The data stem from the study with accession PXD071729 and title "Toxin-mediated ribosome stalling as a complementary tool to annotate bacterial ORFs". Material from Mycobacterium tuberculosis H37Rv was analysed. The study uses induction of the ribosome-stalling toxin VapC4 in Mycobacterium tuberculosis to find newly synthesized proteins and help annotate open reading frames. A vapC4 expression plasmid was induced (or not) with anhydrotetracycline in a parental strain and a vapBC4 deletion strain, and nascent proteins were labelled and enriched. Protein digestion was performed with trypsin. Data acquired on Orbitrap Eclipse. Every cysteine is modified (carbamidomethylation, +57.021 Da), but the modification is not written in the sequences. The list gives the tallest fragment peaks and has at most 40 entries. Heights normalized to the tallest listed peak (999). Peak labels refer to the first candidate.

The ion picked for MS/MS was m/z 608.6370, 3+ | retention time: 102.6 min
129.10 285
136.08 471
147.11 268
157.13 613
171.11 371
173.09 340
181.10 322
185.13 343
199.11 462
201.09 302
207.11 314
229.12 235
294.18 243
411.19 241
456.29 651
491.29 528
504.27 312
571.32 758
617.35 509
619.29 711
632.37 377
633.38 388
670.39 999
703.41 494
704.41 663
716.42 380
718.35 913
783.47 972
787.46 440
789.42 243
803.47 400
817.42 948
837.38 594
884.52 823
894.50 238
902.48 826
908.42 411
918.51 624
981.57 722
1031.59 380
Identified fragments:
129.10	y1-H2O+
147.11	y1+
181.10	y3-H2O++
619.29	b5+
718.35	b6+
789.42	a7+
817.42	b7+
837.38	y8+
908.42	y9+
Top candidate: AREFDVVVAGGQESMTK [very likely]
Precursor mass error: +0.5 ppm; Bonds covered: 6 of 16; Protein match: Probable acetyl-CoA acetyltransferase (fadA4, P9WG69); Position in protein: 104-120; Species: Mycobacterium tuberculosis; Observed mass: 1822.889 Da; Order taken from the database: A1-D5, G10-T16
Apparently also in the isolation window: YAPTIVDLAPR, 2+, precursor 608.34. Ions: y4+ 456.29, y5+ 571.32, y6+ 670.39, y7+ 783.47, y8+ 884.52, y9+ 981.57